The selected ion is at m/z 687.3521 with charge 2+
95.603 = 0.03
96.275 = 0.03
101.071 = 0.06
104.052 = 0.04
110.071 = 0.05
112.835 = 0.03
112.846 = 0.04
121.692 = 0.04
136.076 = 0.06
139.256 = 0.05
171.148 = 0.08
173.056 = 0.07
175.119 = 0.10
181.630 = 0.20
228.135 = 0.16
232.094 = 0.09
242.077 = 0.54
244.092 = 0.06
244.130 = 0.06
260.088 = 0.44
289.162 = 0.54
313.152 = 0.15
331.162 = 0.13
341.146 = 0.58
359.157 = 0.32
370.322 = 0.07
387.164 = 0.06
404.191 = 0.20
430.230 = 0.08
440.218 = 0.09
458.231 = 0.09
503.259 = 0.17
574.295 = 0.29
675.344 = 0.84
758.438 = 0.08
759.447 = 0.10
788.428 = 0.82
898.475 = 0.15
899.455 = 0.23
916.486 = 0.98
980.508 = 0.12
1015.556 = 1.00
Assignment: DGSVVQLTAVDNR
Estimated probability: 99%
Elemental formula: C56H96N18O22; Calculated monoisotopic mass: 1372.6947 Da; Precursor error: -3.6 ppm; Matched intensity: 87%; Measured neutral mass: 1372.690 Da
Peaks accounted for: Q immonium = 101.071; b2 = 173.056; y1 = 175.119; internal-VQ = 228.135; a3 = 232.094; b3-H2O = 242.077; internal-GSV = 244.130; b3 = 260.088; y2 = 289.162; a4 = 331.162; b4-H2O = 341.146; b4 = 359.157; y3-NH3 = 387.164; y3 = 404.191; a5 = 430.230; b5-H2O = 440.218; b5 = 458.231; y4 = 503.259; y5 = 574.295; y6 = 675.344; y7 = 788.428; y8-H2O = 898.475; y8-NH3 = 899.455; y8 = 916.486; y9 = 1015.556

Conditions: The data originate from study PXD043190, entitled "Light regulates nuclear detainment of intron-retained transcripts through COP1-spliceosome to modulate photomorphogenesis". This sample is of Arabidopsis thaliana origin. Proteolysis was carried out with trypsin. Acquired on Orbitrap Fusion with HCD.